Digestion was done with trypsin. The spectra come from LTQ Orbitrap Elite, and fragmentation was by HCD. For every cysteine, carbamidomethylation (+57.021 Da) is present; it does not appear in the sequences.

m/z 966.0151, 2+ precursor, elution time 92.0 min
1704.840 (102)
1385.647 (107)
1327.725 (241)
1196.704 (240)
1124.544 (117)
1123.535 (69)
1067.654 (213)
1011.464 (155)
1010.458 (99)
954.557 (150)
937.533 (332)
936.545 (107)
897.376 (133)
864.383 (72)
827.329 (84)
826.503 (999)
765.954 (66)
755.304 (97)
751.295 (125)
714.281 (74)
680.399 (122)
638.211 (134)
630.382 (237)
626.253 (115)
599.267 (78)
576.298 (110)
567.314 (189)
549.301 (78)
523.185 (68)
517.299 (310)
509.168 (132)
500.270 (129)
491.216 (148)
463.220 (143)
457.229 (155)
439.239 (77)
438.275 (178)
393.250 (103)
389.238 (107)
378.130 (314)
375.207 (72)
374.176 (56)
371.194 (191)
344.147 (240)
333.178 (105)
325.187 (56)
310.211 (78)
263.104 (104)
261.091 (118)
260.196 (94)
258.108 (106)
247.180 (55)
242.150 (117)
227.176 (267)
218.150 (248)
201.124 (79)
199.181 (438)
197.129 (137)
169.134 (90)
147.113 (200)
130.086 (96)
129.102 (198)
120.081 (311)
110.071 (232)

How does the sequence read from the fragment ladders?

The precursor at m/z 966.0151 with charge 2+ has a neutral mass of 1930.016 Da.

The y ions, taken from the C-terminus, build up from water plus a proton (19.018):
y1 147.113: +128.095 = K
y2 260.196: +113.083 = L/I
y3 389.238: +129.042 = E
y4 517.299: +128.061 = Q
y5 630.382: +113.083 = L/I
y7 826.503: +196.121 = a gap that may be P + V (this step gives no order)
y8 954.557: +128.054 = Q
y9 1067.654: +113.097 = L/I
y10 1196.704: +129.050 = E
y11 1327.725: +131.021 = M
y ion 1704.840: +377.115 = residues not identified by this step
Going from the last y ion to the whole peptide (MH+): 226.18 = possibly L/I + L/I

Series: b; read from: N-terminus; start: a proton (1.007):
b2 227.176: +226.169 = possibly L/I + L/I
b4 457.229: +230.053 = possibly D + D
b ion 864.383: +407.154 = residues not identified by this step

Joining the ladders at b 457.229 and y 1327.725: 147.08 = F

What the steps support is (226.169 Da)(230.053 Da)FMELQ(196.121 Da)LQELK; they leave the rest open. Any L could be I.

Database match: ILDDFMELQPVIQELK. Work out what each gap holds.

226.169: IL, 226.168 by calculation
230.053: DD, 230.054 by calculation
196.121: PV, 196.121 by calculation
Its calculated mass is 1930.012 Da, and the precursor gives 1930.016.

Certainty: 99%
Fragment ions: 120.081: F immonium | 129.102: y1-H2O | 130.086: y1-NH3 | 147.113: y1 | 169.134: internal PV-CO | 197.129: internal PV | 199.181: a2 | 227.176: b2 | 242.150: internal LQ | 258.108: internal QE | 260.196: y2 | 261.091: internal ME | 263.104: internal DF | 310.211: internal PVI | 325.187: internal QPV | 344.147: internal LDD | 371.194: internal ELQ | 374.176: internal MEL | 378.130: internal DDF | 389.238: y3 | 457.229: b4 | 491.216: internal LDDF | 500.270: y4-NH3 | 509.168: internal DDFM | 517.299: y4 | 523.185: internal DFME | 567.314: internal PVIQE | 630.382: y5 | 680.399: internal PVIQEL | 826.503: y7 | 864.383: b7 | 936.545: y8-H2O | 937.533: y8-NH3 | 954.557: y8 | 1067.654: y9 | 1196.704: y10 | 1327.725: y11 | 1704.840: y14